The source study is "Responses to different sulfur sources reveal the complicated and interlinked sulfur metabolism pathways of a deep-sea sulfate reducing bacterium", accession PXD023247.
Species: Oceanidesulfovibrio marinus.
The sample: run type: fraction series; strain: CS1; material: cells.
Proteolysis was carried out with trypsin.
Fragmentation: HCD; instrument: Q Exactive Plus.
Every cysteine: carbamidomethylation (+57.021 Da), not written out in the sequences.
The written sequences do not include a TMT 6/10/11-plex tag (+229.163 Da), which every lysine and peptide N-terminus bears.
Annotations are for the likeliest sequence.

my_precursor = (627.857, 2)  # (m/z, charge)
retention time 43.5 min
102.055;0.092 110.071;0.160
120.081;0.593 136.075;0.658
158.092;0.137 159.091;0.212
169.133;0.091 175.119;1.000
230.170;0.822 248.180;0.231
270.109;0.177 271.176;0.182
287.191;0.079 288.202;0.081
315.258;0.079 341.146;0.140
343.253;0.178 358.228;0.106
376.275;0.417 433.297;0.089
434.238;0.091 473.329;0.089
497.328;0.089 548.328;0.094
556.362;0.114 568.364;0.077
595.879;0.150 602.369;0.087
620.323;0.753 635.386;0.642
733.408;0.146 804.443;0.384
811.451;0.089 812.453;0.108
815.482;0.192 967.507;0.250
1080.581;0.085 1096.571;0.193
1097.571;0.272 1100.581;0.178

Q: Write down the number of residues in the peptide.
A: A total of 9 residues.

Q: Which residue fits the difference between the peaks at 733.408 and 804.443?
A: The spacing comes out at 71.035. That corresponds to alanine (A), residue mass 71.037.

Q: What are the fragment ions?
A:
y_1 175.119
y_2 288.202
y_5 635.386
b_1 287.191
b_2 358.228
b_4 620.323
b_5 733.408
b_6 804.443
b_7 967.507
b_8 1080.581
y_1-17 158.092
y_2-17 271.176
y_3-17 434.238
imm. F 120.081
imm. Y 136.075
whole tag 230.170

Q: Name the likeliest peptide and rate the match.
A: GAFDIAYLR, probability 0.99

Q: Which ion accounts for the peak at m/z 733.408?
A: The ion observed at m/z 733.408 is b_5. It represents the first 5 residues (GAFDI), charge 1+.